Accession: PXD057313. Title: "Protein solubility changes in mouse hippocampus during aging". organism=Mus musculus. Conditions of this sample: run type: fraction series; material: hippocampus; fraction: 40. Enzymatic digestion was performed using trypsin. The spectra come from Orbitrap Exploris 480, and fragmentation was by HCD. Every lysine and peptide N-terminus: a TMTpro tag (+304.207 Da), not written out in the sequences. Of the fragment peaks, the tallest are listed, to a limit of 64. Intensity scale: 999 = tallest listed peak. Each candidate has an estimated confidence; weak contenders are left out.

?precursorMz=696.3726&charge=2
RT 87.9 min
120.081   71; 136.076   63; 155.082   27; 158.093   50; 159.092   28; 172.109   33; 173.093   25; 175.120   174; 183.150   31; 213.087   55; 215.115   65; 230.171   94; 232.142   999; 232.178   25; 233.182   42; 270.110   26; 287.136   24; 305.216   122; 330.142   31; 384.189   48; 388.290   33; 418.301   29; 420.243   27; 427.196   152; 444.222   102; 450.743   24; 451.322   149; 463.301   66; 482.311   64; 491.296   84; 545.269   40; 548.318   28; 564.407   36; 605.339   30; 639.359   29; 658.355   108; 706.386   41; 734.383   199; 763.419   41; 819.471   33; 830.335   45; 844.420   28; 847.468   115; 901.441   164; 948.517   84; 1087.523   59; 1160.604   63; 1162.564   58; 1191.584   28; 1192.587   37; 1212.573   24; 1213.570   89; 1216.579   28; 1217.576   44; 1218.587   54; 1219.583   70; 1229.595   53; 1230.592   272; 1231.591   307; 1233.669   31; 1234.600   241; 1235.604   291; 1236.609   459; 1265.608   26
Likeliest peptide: WGGELTPDGR
Probability correct: 99%
Next best: -
Precursor error: +10.1 ppm | Species: Mus musculus | Neutral mass: 1390.731 Da
Matched peaks: 175.120 [y1+]; 232.142 [y2+]; 444.222 [y4+]; 545.269 [y5+]; 658.355 [y6+]; 844.420 [y8+]; 901.441 [y9+]; 491.296 [b1+]; 548.318 [b2+]; 605.339 [b3+]; 734.383 [b4+]; 847.468 [b5+]; 948.517 [b6+]; 1160.604 [b8+]; 158.093 [y1-NH3+]; 215.115 [y2-NH3+]; 330.142 [y3-NH3+]; 427.196 [y4-NH3+]; 463.301 [a1+]; 706.386 [a4+]; 819.471 [a5+]; 213.087 [int PD]; 270.110 [int PDG]; 159.092 [imm W]; 305.216 [intact tag]